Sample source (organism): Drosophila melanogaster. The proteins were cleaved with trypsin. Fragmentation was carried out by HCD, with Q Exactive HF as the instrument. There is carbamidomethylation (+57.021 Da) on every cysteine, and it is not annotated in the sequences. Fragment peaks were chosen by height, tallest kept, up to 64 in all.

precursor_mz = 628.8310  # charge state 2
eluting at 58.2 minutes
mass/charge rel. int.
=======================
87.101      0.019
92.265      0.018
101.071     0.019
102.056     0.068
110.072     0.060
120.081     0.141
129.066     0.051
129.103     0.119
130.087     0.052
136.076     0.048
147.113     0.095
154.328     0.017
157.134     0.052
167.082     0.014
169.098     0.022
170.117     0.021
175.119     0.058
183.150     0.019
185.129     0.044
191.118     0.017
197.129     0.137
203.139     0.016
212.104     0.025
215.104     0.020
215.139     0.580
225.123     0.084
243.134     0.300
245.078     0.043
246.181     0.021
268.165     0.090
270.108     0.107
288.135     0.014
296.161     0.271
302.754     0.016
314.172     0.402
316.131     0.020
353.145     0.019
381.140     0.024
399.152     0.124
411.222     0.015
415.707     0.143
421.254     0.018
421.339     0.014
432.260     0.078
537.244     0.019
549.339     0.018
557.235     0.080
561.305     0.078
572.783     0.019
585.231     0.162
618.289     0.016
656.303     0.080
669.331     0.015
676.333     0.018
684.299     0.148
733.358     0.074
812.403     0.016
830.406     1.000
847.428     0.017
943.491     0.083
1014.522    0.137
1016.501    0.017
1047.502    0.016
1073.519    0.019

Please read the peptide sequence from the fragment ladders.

The precursor ion at m/z 628.8310 carries charge 2+, so its neutral mass is 1255.647 Da.

y ions read from the C-terminal end; the starting point is water plus a proton (19.018):
y1 147.113: +128.095 = K
y2 246.181: +99.068 = V
y3 432.260: +186.079 = W
y4 561.305: +129.045 = E
y5 676.333: +115.028 = D
y6 733.358: +57.025 = G
y7 830.406: +97.048 = P
y8 943.491: +113.085 = L/I
y9 1014.522: +71.031 = A
From the final y ion to the whole peptide (MH+): 242.13 = tentatively E + L/I, or K + N, order unknown

From a start of one proton (1.007), the b ions read from the N-terminal end:
b2 243.134: +242.127 = tentatively E + L/I, or K + N, order unknown
b3 314.172: +71.038 = A

What the steps support is <242.127>ALPGDEWVK; they leave the rest open. Leu and Ile weigh the same, so both are written L.

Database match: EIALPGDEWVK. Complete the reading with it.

- EI: calculated 242.127, observed 242.127
The peptide's calculated mass is 1255.645 Da.

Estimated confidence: high
Fragment assignments: y(7) at 830.406 | a(2) at 215.139 | b(3) at 314.172 | b(2) at 243.134 | b(3)-H2O at 296.161 | internal PGDEW at 585.231 | internal PGDEWV at 684.299 | y(7)++ at 415.707 | y(9) at 1014.522 | internal PGDE at 399.152 | y(1)-H2O at 129.103 | internal PGD at 270.108 | y(1) at 147.113 | internal LPG at 268.165 | b(2)-H2O at 225.123 | y(8) at 943.491 | y(3) at 432.260 | y(4) at 561.305 | y(6) at 733.358 | a(1) at 102.056 | internal IA-CO at 157.134 | y(1)-NH3 at 130.087 | internal IA at 185.129 | internal DE at 245.078 | y(2) at 246.181 | internal EW at 316.131 | y(5) at 676.333 | y(7)-H2O at 812.403 | internal EW-CO at 288.135